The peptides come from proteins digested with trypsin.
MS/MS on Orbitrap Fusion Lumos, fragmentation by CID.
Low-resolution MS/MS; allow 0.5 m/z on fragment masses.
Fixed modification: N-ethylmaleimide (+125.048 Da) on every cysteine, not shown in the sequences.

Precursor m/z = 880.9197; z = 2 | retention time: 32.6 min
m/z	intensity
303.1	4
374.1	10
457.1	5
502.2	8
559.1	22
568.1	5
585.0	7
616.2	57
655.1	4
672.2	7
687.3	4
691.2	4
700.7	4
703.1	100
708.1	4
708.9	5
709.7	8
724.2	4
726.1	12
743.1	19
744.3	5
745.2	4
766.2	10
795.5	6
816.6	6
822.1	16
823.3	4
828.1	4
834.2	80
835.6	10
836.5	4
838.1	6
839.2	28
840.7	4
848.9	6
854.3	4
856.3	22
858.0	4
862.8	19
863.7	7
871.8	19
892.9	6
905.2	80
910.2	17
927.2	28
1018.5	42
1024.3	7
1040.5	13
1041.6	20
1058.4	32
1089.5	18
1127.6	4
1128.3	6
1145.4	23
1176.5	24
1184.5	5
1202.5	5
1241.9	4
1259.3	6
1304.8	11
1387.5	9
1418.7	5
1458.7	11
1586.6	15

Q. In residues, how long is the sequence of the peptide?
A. It has 17 residues.

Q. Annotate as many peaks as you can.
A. 303.1 y2, 374.1 y3, 457.1 b4, 502.2 y4, 559.1 y5, 568.1 b5-NH3, 585.0 b5, 616.2 y6, 655.1 b6-NH3, 672.2 b6, 703.1 y7, 709.7 y14(2+), 726.1 b7-NH3, 743.1 b7, 744.3 b7 isotope, 766.2 y15(2+), 834.2 y8, 839.2 b8-NH3, 856.3 b8, 871.8 precursor-H2O(2+), 905.2 y9, 910.2 b9-NH3, 927.2 b9, 1018.5 y10, 1040.5 b10-H2O, 1058.4 b10, 1089.5 y11, 1127.6 b11-H2O, 1128.3 b11-NH3, 1145.4 b11, 1176.5 y12, 1184.5 b12-H2O, 1202.5 b12, 1259.3 b13, 1304.8 y13, 1387.5 b14, 1418.7 y14, 1458.7 b15, 1586.6 b16

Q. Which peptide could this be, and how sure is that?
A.
1. DNLNQSALAMSGGQAQR, 0.99

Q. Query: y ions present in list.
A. y2, y3, y4, y5, y6, y7, y8, y9, y10, y11, y12, y13, y14 and y15.